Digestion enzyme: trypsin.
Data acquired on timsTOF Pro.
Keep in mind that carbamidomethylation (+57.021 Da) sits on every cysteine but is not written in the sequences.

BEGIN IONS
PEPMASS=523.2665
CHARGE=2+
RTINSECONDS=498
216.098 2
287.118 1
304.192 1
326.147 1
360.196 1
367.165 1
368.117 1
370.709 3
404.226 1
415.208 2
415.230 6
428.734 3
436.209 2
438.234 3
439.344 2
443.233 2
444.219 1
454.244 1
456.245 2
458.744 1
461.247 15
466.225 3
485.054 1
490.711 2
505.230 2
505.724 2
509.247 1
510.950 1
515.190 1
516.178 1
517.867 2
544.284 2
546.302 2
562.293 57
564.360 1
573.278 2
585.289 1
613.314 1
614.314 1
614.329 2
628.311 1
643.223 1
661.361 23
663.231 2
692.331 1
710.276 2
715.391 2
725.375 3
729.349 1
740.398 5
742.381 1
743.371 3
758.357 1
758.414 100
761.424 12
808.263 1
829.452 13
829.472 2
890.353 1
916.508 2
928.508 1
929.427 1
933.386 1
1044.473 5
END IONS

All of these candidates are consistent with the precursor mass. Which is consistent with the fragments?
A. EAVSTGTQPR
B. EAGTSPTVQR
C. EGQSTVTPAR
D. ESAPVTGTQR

Choice D, ESAPVTGTQR. The b and y ion matches total 1 for A, 2 for B, 1 for C and 9 for D.

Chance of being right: 0.99
Fragment ions: 367.165 -> b4-H2O | 370.709 -> y7-H2O^2 | 404.226 -> y3 | 415.230 -> y8^2 | 443.233 -> y4-H2O | 444.219 -> y4-NH3 | 456.245 -> internal PVTGT | 458.744 -> y9^2 | 461.247 -> y4 | 466.225 -> b5-H2O | 544.284 -> y5-H2O | 562.293 -> y5 | 585.289 -> b6 | 661.361 -> y6 | 740.398 -> y7-H2O | 758.414 -> y7 | 829.452 -> y8